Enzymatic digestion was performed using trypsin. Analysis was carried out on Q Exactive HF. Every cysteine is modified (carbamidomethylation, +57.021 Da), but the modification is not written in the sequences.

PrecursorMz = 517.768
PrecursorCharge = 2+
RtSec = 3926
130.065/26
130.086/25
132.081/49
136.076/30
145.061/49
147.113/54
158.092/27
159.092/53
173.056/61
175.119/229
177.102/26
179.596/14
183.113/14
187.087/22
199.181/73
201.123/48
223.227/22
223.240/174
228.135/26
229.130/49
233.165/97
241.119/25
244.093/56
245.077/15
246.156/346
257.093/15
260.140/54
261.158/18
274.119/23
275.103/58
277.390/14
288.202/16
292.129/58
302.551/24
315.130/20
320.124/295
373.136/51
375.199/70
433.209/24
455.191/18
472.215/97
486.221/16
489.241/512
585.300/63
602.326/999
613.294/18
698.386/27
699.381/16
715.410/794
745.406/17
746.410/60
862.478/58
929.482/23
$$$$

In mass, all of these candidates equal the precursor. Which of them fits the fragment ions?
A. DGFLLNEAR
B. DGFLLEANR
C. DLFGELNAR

A, sequence DGFLLNEAR. Totals of matched b and y ions: 10 for A, 8 for B and 4 for C.

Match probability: 0.99
What each peak is:
145.061 a2
158.092 y1-NH3
173.056 b2
175.119 y1
228.135 internal LN
229.130 y2-NH3
233.165 internal FL-CO
244.093 internal NE
246.156 y2
261.158 internal FL
292.129 a3
315.130 internal NEA
320.124 b3
375.199 y3
433.209 b4
472.215 y4-NH3
489.241 y4
585.300 y5-NH3
602.326 y5
698.386 y6-NH3
715.410 y6
862.478 y7